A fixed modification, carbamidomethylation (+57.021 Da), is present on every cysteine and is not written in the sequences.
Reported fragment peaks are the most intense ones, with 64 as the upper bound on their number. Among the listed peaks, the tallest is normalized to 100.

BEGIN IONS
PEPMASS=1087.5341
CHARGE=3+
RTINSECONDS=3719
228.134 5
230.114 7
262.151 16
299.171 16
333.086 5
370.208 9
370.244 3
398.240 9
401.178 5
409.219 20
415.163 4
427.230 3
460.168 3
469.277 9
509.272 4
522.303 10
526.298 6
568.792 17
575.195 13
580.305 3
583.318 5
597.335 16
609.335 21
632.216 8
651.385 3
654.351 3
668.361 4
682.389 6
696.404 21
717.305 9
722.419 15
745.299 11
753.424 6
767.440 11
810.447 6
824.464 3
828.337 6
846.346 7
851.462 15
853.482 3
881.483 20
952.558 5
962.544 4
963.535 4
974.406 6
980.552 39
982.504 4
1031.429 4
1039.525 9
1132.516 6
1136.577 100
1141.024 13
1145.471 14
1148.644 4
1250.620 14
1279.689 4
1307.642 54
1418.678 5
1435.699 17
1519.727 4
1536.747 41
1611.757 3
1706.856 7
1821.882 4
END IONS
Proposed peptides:
  AVGAVAQVAGGVPAMCDGITQGNPGMELSLFSR, 99%
Formula: C138H226N40O45S3
Precursor error: +0.5 ppm
Intensity explained: 86%
Cleavages seen: 28 of 32
Protein match: Phosphogluconate dehydratase (edd1, Q0KCF2)
Protein's organism: Cupriavidus necator
Observed mass: 3259.580 Da
Assigned peaks:
y2 262.15
y3 409.22
y4 522.30
y5 609.34
y6 722.42
y7 851.46
y8 982.50
y9 1039.53
y10 1136.58
y10++ 568.79
y11 1250.62
y12 1307.64
y13 1435.70
y14 1536.75
y16 1706.86
y17 1821.88
y21++ 1141.02
b3 228.13
b4 299.17
b5 398.24
b6 469.28
b7 597.34
b8 696.40
b9 767.44
b10 824.46
b11 881.48
b12 980.55
b14 1148.64
b15 1279.69
b18 1611.76
y13-NH3 1418.68
y14-NH3 1519.73
y21-NH3++ 1132.52
b7-NH3 580.31
b12-H2O 962.54
b12-NH3 963.54
a5 370.24
a12 952.56
int TQ 230.11
int CDG 333.09
int AVAQ 370.21
int TQGN 401.18
int PGME 415.16
int PAMC 460.17
int PAMCD 575.20
int PAMCDG 632.22

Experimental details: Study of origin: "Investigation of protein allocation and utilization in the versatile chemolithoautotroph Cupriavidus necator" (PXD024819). The sample was prepared from Cupriavidus necator H16. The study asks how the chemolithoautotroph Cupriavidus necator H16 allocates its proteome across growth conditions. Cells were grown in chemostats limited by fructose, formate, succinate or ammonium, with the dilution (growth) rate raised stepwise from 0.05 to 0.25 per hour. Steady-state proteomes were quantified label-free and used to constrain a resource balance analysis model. Recorded for this sample: strain: H16 (DSM 428); genome: GCA_000009285.2; material: whole cells; setting: chemostat steady state; medium: minimal medium, ammonium limitation (fructose carbon source); dilution rate: 0.20 per hour. Digestion enzyme: trypsin. MS instrument: Q Exactive HF | fragmentation: HCD.